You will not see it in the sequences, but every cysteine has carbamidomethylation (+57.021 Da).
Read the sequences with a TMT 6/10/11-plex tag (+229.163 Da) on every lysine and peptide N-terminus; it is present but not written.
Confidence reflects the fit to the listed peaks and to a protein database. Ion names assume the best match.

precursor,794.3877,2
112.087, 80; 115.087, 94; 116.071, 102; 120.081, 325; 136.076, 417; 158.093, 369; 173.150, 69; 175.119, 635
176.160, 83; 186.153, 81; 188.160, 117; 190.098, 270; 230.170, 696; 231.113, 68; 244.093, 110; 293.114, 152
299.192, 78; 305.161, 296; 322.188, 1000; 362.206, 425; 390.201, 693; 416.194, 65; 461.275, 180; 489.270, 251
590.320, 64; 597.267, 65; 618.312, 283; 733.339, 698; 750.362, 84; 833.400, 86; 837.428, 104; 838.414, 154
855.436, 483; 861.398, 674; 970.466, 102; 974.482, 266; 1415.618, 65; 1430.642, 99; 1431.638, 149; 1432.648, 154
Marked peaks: y1+ +R (175.119), y2+ +F (322.188), y6+ (855.436), y7+ +N(deam) (970.466), b1+ +C (390.201), b2+ +V (489.270), b3+ +E (618.312), b4+ +N(deam) (733.339), b5+ +Q (861.398), b6+ +I (974.482), y1-NH3+ (158.093), y2-NH3+ (305.161), y4-NH3+ (597.267), y6-H2O+ (837.428), y6-NH3+ (838.414), a1+ (362.206), a2+ (461.275), a3+ (590.320), a5+ (833.400), int(N(deam)Q) (244.093), int(YE) (293.114), imm(R-NH3) (112.087), imm(F) (120.081), imm(Y) (136.076), tag ion (230.170)
Candidate sequences:
1) CVEN(deam)QIYEFR - very high, 99%
Elemental formula: C67[13C]4H107N16[15N]O22S | Theoretical neutral mass: 1586.7602 Da | Mass error: +0.4 ppm | Matched intensity: 85% | Bonds covered: 8 of 9 | Protein: Titin (Ttn, A2ASS6) | Protein positions: 19954-19963 | Taxon: Mus musculus

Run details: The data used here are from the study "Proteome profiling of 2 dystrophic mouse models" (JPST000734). Source species: Mus musculus. Protein cleavage by trypsin. Setup: Q Exactive, HCD.